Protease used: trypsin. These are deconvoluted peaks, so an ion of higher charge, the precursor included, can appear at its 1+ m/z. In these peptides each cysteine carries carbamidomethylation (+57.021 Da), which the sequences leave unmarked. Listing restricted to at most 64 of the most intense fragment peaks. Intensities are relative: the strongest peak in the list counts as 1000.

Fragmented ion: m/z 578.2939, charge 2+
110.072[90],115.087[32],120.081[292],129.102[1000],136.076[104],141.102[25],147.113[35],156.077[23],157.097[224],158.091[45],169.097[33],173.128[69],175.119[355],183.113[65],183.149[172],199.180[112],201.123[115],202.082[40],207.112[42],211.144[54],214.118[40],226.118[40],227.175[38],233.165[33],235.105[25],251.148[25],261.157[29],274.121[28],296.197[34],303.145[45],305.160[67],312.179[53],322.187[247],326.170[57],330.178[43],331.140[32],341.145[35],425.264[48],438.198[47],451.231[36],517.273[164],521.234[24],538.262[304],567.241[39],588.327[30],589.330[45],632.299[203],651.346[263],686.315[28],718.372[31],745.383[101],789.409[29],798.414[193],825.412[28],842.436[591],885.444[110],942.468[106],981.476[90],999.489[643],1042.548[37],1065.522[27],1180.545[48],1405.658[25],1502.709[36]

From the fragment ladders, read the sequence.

With m/z 578.2939 and charge 2+, the precursor has a neutral mass of 1154.573 Da.

y ions, from the C-terminus, starting at water plus a proton (19.018):
y1 175.119: +156.101 = R
y2 322.187: +147.068 = F
y3 451.231: +129.044 = E
y4 538.262: +87.031 = S
y5 651.346: +113.084 = L/I
y6 798.414: +147.068 = F
y7 885.444: +87.030 = S
y8 942.468: +57.024 = G
y9 999.489: +57.021 = G
MH+ minus the last y ion: 156.09 = a gap (could be R, or G + V, in either order)

b ions in order from the N-terminus, measured from a proton (1.007):
b 157.097: +156.090 = a gap (could be R, or G + V, in either order)
b 214.118: +57.021 = G
b 981.476: +767.358 = a gap that this step does not resolve
End of the b ladder to MH+ - H2O: 156.09 = R

The steps fix (156.090 Da)GGSFLSEFR, where a mass stands for residues that they leave open. L stands for leucine or isoleucine, which have the same mass.

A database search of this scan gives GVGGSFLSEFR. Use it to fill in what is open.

Gap 156.090 -> GV (156.090)
Total: 1154.572 Da calculated, 1154.573 Da from the precursor.

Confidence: almost certain
Explained peaks:
175.119 → y1
322.187 → y2
451.231 → y3
538.262 → y4
651.346 → y5
798.414 → y6
885.444 → y7
942.468 → y8
999.489 → y9
157.097 → b2
214.118 → b3
981.476 → b10
158.091 → y1-NH3
305.160 → y2-NH3
521.234 → y4-NH3
129.102 → a2
173.128 → LS-CO internal
183.113 → LS-H2O internal
201.123 → LS internal
202.082 → GGS internal
233.165 → FL-CO internal
261.157 → FL internal
120.081 → imm F